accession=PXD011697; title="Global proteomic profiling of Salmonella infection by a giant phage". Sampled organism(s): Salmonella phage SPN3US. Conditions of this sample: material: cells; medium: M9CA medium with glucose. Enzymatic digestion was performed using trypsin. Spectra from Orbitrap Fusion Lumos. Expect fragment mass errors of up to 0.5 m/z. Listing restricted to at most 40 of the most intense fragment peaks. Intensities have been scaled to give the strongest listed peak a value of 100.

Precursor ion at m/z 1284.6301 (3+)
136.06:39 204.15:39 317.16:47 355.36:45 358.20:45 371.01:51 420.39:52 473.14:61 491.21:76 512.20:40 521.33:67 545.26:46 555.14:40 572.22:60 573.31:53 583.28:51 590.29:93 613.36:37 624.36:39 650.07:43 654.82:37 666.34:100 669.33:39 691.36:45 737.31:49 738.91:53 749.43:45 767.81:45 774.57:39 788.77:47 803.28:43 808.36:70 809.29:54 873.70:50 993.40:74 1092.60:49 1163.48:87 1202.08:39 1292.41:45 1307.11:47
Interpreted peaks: 136.06 imm(Y) | 204.15 y2 | 317.16 y3 | 491.21 b5 | 590.29 b6 | 666.34 y6 | 737.31 y7 | 808.36 y8 | 993.40 y9 | 1092.60 y10 | 1163.48 y11 | 1202.08 y24(2+) | 1292.41 y12 | 1307.11 y26(2+)
What it could be:
1. GM[+15.9949]NTAVGDEGGYAPNLGSNAEALAVIAEAVK[+57.0215]AAGYELGK [toss-up, 40%]